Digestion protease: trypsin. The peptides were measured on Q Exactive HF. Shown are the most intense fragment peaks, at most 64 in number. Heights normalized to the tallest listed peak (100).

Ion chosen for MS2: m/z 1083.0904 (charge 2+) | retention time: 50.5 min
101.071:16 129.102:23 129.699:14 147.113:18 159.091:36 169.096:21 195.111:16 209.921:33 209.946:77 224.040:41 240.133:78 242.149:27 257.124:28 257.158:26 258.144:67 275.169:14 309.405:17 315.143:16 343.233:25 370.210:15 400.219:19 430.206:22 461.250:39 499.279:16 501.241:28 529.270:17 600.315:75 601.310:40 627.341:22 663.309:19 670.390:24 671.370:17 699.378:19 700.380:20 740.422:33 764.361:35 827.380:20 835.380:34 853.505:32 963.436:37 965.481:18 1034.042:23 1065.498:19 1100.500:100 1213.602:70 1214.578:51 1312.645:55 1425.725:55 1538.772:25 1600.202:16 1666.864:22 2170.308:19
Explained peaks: 147.113: y1 +K, 275.169: y2 +Q, 461.250: y3 +W, 663.309: y5 +SD, 764.361: y6 +T, 835.380: y7 +A, 963.436: y8 +Q, 1100.500: y9 +H, 1213.602: y10 +I, 1312.645: y11 +V, 1425.725: y12 +L, 1666.864: y14 +QL, 258.144: b3 +VSA, 499.279: b5 +LQ, 627.341: b6 +Q, 740.422: b7 +L, 853.505: b8 +L, 129.102: y1-H2O, 257.158: y2-H2O, 169.096: b2-H2O, 240.133: b3-H2O, 242.149: int(LQ), 315.143: int(WQ), 101.071: immonium Q, 159.091: immonium W
Potential peptides:
- VSALQQLLVIHQATSDWQK: 99%
Explained intensity: 55%
Backbone bonds with an ion: 14 of 18
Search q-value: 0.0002